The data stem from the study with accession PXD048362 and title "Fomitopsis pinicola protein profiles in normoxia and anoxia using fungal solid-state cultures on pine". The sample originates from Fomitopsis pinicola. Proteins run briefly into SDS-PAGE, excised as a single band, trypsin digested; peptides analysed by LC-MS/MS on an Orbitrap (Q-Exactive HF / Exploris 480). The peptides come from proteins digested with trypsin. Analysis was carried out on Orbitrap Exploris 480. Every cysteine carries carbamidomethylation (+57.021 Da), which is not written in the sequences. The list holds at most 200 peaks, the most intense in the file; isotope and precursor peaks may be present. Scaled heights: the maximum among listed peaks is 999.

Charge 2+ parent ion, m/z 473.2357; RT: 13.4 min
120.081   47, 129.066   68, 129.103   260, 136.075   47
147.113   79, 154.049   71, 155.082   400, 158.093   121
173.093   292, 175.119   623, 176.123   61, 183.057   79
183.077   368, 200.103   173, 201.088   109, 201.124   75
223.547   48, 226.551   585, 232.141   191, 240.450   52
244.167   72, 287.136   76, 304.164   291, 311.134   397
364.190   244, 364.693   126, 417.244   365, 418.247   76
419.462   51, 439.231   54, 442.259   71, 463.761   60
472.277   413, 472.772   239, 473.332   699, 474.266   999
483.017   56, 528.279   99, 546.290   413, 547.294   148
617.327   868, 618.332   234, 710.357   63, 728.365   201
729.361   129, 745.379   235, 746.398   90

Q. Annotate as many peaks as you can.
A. 175.119 y1; 304.164 y2; 417.244 y3; 546.290 y4; 617.327 y5; 745.379 y6; 201.088 b2; 158.093 y1-NH3; 287.136 y2-NH3; 528.279 y4-H2O; 728.365 y6-NH3; 364.190 y6-H2O++; 183.077 b2-H2O; 311.134 b3-H2O; 173.093 a2; 200.103 internal-AQ; 176.123 y1 iso1; 364.693 y6-H2O++ iso1; 418.247 y3 iso1; 547.294 y4 iso1; 618.332 y5 iso1

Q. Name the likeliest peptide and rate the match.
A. EAQAEIER
Probability: 0.95